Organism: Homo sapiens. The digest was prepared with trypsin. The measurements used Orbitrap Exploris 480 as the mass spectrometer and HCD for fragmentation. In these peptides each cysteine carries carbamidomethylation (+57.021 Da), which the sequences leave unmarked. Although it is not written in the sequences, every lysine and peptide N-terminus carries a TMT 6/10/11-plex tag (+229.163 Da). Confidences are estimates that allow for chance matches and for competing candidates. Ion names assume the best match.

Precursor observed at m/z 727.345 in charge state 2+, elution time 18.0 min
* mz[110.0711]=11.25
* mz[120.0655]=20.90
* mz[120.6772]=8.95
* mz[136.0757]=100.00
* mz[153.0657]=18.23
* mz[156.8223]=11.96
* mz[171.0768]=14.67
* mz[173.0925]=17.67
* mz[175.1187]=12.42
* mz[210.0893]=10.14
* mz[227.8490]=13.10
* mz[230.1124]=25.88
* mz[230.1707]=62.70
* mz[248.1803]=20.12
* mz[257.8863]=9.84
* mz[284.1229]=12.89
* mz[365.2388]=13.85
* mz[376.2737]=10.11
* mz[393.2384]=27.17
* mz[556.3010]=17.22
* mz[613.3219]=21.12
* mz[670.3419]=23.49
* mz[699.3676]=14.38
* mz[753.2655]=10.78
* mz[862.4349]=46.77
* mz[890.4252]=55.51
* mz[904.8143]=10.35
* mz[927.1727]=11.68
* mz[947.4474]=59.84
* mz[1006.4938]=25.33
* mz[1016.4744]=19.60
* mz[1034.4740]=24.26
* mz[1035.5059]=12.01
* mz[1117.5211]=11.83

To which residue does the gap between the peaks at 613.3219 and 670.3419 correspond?
The match is glycine (G): gap 57.0200, residue mass 57.0215.

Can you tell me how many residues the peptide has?
Residue count: 12.

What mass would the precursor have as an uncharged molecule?
1452.675 Da, from (m/z − 1.00728) × 2.

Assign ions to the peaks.
120.0655 [y1], 393.2384 [b1], 556.3010 [b2], 613.3219 [b3], 670.3419 [b4], 890.4252 [b6], 947.4474 [b7], 1034.4740 [b8], 173.0925 [y2-H2O], 1016.4744 [b8-H2O], 1117.5211 [b9-H2O], 365.2388 [a1], 862.4349 [a6], 230.1124 [internal-TQ], 136.0757 [imm Y], 230.1707 [intact tag]

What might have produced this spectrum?
YYGGGYGSTQAT
ID confidence: 99%

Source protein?
Complement C3 (C3, P01024), residues 1261 to 1272; it is shared, with other genes numbering 1.

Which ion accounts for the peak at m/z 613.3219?
m/z 613.3219 is assigned as b3, that is, the first 3 residues (YYG), charge 1+.

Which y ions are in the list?
y1.

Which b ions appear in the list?
b1, b2, b3, b4, b6, b7 and b8.